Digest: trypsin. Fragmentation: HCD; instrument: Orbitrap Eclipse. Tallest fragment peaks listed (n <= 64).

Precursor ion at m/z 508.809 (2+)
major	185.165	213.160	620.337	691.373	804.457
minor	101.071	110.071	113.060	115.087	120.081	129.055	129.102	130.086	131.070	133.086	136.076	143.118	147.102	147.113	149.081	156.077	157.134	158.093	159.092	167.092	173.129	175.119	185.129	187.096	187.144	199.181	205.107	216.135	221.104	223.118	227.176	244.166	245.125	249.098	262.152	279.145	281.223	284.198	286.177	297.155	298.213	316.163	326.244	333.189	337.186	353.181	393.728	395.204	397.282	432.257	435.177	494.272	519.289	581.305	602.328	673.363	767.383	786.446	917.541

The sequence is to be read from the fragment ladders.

The precursor's neutral mass is 1015.603 Da, given m/z 508.809 and charge 2+.

y ladder, starting at 19.018 for water plus a proton, read from the C-terminus:
y1 175.119: +156.101 = R
y2 262.152: +87.033 = S
y3 333.189: +71.037 = A
y4 432.257: +99.068 = V
y5 519.289: +87.032 = S
y6 620.337: +101.048 = T
y7 691.373: +71.036 = A
y8 804.457: +113.084 = L/I
y9 917.541: +113.084 = L/I
Subtract the last y ion from the whole peptide (MH+): 99.07 = V

b ladder (N-terminus first), start = proton (1.007):
b2 213.160: +212.153 = maybe L/I + V; order not shown
b3 326.244: +113.084 = L/I
b4 397.282: +71.038 = A

Matched to VLIATSVASR, 1015.603 Da calc. The mass differences alone cannot distinguish L from I.

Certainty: 0.99
Fragment ions: 157.134 int. IA-28, 158.093 y1-17, 175.119 y1, 185.129 int. IA, 185.165 a2, 199.181 int. LI-28, 213.160 b2, 227.176 int. LI, 245.125 y2-17, 262.152 y2, 286.177 int. IAT, 298.213 int. LIA, 316.163 y3-17, 326.244 b3, 333.189 y3, 337.186 y7-18^2+, 393.728 y8-18^2+, 397.282 b4, 432.257 y4, 519.289 y5, 602.328 y6-18, 620.337 y6, 673.363 y7-18, 691.373 y7, 786.446 y8-18, 804.457 y8, 917.541 y9